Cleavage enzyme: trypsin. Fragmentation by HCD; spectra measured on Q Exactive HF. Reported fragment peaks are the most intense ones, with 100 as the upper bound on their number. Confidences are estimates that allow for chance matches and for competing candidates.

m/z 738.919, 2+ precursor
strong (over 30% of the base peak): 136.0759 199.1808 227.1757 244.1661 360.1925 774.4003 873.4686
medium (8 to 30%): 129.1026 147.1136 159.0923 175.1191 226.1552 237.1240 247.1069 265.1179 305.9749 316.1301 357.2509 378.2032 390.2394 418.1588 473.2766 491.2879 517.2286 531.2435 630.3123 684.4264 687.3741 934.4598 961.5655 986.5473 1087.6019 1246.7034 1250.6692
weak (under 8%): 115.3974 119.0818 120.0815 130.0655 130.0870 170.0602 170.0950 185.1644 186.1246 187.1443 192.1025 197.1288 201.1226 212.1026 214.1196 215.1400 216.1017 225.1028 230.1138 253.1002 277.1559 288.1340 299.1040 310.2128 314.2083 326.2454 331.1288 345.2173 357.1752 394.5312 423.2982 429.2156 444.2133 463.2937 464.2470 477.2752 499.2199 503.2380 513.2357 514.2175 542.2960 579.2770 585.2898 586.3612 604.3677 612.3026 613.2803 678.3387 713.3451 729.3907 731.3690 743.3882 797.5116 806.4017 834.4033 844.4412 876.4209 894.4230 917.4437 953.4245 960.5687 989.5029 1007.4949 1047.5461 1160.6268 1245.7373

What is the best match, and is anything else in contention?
{"IIYTIVSSNEIPK": "secure, 99%"}

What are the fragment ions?
129.1026 = y1-H2O, 130.0870 = y1-NH3, 136.0759 = immonium Y, 147.1136 = y1, 187.1443 = internal TI-CO, 197.1288 = internal TI-H2O, 199.1808 = a2, 215.1400 = internal TI, 226.1552 = y2-H2O, 227.1757 = b2, 237.1240 = internal YT-CO, 244.1661 = y2, 247.1069 = internal YT-H2O, 265.1179 = internal YT, 277.1559 = internal IY, 314.2083 = internal TIV, 357.1752 = internal NEI, 357.2509 = y3, 360.1925 = internal IYT-H2O, 378.2032 = internal IYT, 390.2394 = b3, 418.1588 = internal SSNE, 444.2133 = internal SNEI, 463.2937 = a4, 473.2766 = b4-H2O, 477.2752 = internal YTIV, 491.2879 = b4, 586.3612 = b5-H2O, 604.3677 = b5, 687.3741 = y6, 774.4003 = y7, 873.4686 = y8, 986.5473 = y9, 1087.6019 = y10, 1250.6692 = y11
Likely interfering peptide: WELLQQVDTSTR (2+), giving 175.1191 = y1, 316.1301 = b2, 429.2156 = b3, 464.2470 = y4, 542.2960 = b4, 579.2770 = y5, 678.3387 = y6, 806.4017 = y7, 934.4598 = y8, 1047.5461 = y9, 1160.6268 = y10